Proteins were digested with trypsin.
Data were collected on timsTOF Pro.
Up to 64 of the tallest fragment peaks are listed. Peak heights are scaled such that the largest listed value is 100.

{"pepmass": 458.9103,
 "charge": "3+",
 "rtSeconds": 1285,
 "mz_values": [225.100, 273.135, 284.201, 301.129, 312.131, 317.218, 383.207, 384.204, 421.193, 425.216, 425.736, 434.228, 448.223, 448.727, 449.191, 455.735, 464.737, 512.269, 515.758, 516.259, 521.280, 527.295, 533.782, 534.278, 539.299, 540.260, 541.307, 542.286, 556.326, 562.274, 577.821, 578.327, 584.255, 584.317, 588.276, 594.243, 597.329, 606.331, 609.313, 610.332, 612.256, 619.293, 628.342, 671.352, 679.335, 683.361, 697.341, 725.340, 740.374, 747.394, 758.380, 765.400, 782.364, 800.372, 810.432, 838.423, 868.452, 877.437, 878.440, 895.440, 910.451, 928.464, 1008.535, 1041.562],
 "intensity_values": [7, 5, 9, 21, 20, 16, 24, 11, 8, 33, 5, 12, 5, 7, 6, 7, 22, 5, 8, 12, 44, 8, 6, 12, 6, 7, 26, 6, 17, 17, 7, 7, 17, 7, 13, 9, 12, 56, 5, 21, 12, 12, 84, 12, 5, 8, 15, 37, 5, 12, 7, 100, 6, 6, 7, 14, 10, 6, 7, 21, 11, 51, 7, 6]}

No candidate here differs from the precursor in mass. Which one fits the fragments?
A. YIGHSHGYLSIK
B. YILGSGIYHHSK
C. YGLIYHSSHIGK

Answer C: YGLIYHSSHIGK. Ion types: b and y; matched: 3 for A, 3 for B and 13 for C.

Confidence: secure, 99%
Fragment matches:
225.100 int HS
273.135 int YH-28
301.129 int YH
312.131 int HSS
317.218 y3
383.207 y7^2+
425.216 int SSHI
449.191 int HSSH
455.735 y8-18^2+
464.737 y8^2+
512.269 y9-18^2+
521.280 y9^2+
527.295 int LIYH
541.307 y5
577.821 y10^2+
578.327 y10^2+ 13C
597.329 y11-18^2+
606.331 y11^2+
610.332 b5
628.342 y6
747.394 b6
765.400 y7
910.451 y8-18
928.464 y8
1041.562 y9